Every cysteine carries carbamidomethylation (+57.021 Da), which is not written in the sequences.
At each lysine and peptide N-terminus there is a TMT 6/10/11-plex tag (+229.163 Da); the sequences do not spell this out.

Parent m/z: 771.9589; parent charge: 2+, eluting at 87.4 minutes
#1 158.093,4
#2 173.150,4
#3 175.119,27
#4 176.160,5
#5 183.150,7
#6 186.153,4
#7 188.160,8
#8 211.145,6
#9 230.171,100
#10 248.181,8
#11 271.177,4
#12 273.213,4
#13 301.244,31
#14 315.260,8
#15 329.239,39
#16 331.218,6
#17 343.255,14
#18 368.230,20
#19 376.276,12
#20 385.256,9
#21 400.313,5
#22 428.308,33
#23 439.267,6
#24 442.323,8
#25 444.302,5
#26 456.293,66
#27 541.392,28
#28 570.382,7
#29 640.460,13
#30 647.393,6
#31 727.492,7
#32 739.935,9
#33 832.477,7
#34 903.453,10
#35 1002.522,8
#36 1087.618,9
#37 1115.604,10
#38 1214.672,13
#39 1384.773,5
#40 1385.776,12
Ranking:
1. VVLVSSASDAPLR - confident
Elemental formula: C65[13C]4H120N17[15N]O21
Bonds covered: 8 of 12
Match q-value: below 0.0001
Taxon: Mus musculus
Order taken from the database: S6-D9, P11-L12
Peak identities:
m/z 175.12: y1
m/z 385.26: y3
m/z 456.29: y4
m/z 903.45: y9
m/z 1002.52: y10
m/z 1115.60: y11
m/z 1214.67: y12
m/z 329.24: b1
m/z 428.31: b2
m/z 541.39: b3
m/z 640.46: b4
m/z 727.49: b5
m/z 1087.62: b9
m/z 158.09: y1-NH3
m/z 271.18: y2-NH3
m/z 368.23: y3-NH3
m/z 439.27: y4-NH3
m/z 301.24: a1
m/z 400.31: a2
m/z 183.15: int. PL-CO
m/z 211.15: int. PL
m/z 230.17: whole tag

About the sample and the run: This sample is of Mus musculus origin. Enzyme: trypsin. Instrument used: Orbitrap Fusion Lumos.